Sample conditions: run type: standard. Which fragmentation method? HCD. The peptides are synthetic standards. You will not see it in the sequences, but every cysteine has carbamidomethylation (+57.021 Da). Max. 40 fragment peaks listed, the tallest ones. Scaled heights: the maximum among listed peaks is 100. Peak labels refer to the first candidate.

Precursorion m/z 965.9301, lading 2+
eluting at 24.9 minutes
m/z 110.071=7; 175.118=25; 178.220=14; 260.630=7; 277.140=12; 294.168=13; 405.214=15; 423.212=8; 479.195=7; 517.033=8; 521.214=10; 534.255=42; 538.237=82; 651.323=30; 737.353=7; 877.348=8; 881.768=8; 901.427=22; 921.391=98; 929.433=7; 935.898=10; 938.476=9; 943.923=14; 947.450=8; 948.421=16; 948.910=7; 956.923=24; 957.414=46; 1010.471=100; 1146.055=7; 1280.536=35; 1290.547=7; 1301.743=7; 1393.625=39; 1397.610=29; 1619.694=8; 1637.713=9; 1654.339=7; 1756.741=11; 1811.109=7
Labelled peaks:
175.12 y1 +R
405.21 y3 +TE
534.26 y4 +E
921.39 y8
1280.54 y11 +PFD
1393.63 y12 +I
1637.71 y14 +ED
294.17 b2 +HR
423.21 b3 +E
538.24 b4 +D
651.32 b5 +I
1010.47 b8 +PFD
1397.61 b12
1756.74 b15 +ETE
1619.69 y14-H2O
277.14 b2-NH3
521.21 b4-NH3
956.92 prec-H2O++
957.41 prec-NH3++
110.07 imm H
Proposed peptide: HREDIPFDGTNDETER (confident, 99%)
Modified residues: none; Monoisotopic mass: 1929.8453 Da; Matched intensity: 77%; Bonds covered: 8 of 15; Order not shown by the fragments: H1-R2, P6-D8, G9-D12, T14-E15